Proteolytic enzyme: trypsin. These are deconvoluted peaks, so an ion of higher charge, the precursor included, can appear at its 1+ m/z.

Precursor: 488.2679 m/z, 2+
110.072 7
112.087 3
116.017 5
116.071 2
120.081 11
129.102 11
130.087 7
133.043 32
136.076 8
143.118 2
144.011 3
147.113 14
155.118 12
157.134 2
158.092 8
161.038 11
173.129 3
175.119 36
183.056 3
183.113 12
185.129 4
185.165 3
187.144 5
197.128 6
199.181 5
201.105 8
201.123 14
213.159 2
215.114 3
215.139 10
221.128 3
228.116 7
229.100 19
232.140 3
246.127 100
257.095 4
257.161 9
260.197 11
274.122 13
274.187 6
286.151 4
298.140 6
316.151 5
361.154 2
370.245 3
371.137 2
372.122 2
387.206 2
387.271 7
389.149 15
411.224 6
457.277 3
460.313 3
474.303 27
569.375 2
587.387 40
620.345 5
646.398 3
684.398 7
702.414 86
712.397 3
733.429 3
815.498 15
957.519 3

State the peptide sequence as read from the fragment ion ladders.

For precursor m/z 488.2679 and charge 2+: neutral mass 974.521 Da.

From the C-terminus, the y series, with water plus one proton (19.018) as its origin:
y1 175.119: +156.101 = R
y2 274.187: +99.068 = V
y3 387.271: +113.084 = L/I
y4 474.303: +87.032 = S
y5 587.387: +113.084 = L/I
y6 702.414: +115.027 = D
y7 815.498: +113.084 = L/I
The gap from the last y ion to the whole peptide (MH+) is 160.03, which corresponds to C(+57.02)

b series, reading in from the N-terminus, initial value a proton (1.007):
b2 274.122: +273.115 = a mass that would fit C(+57.02) + L/I, or S + W
b3 389.149: +115.027 = D

The matched peptide is C[+57.0215]LDLSLVR, calculated mass 974.522 Da. Caveat: nothing in these steps tells L from I.

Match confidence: confident, 99%
Peaks accounted for:
  175.119 y1 +R
  274.187 y2 +V
  387.271 y3 +L
  474.303 y4 +S
  587.387 y5 +L
  702.414 y6 +D
  815.498 y7 +L
  274.122 b2 +C[+57.0215]L
  389.149 b3 +D
  158.092 y1-NH3
  257.161 y2-NH3
  370.245 y3-NH3
  457.277 y4-NH3
  569.375 y5-H2O
  684.398 y6-H2O
  371.137 b3-H2O
  133.043 a1
  246.127 a2
  361.154 a3
  173.129 int LS-CO
  183.113 int LS-H2O
  185.165 int LV-CO
  201.123 int LS
  213.159 int LV
  298.140 int DLS-H2O
  316.151 int DLS
  112.087 imm. R-NH3